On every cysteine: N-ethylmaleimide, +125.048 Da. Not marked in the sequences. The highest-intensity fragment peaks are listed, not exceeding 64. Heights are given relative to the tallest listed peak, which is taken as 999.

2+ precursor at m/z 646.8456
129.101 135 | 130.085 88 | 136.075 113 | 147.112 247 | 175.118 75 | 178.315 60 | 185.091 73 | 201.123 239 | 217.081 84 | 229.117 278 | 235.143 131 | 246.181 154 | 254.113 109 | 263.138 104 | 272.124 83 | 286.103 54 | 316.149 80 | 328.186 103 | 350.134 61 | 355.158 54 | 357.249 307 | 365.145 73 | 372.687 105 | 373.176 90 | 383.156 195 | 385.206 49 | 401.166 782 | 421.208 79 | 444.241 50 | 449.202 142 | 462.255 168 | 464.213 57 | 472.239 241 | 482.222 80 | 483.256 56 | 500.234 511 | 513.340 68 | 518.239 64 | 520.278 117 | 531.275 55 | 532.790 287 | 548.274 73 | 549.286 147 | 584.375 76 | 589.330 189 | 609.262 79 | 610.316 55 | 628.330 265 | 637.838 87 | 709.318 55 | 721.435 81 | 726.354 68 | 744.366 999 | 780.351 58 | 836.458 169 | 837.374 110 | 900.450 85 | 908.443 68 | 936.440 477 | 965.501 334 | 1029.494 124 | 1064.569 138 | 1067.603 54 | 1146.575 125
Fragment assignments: 147.112 [y1] | 357.249 [y3] | 513.340 [y5] | 584.375 [y6] | 721.435 [y7] | 836.458 [y8] | 965.501 [y9] | 483.256 [y9^2] | 1064.569 [y10] | 532.790 [y10^2] | 589.330 [y11^2] | 229.117 [b2] | 328.186 [b3] | 709.318 [b6] | 355.158 [b6^2] | 780.351 [b7] | 837.374 [b8] | 936.440 [b9] | 1146.575 [b11] | 129.101 [y1-H2O] | 130.085 [y1-NH3] | 201.123 [a2] | 908.443 [a9] | 637.838 [prec-H2O^2]
Best candidate: DLVEDHAGVPLK
Estimated probability: 99%
Calculated mass: 1291.6772 Da
Intensity explained: 39%
Bonds covered: 10 of 11
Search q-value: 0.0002
Precursor neutral mass: 1291.677 Da
Residues whose order the peaks leave open: P10-L11

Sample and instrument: Organisms in this study: Yarrowia lipolytica and Rhodotorula toruloides. Conditions of this sample: strain: IFO0880; material: cells; method: label-free data-dependent acquisition, Orbitrap Fusion Lumos. Proteolysis was carried out with trypsin. Fragmentation was carried out by HCD.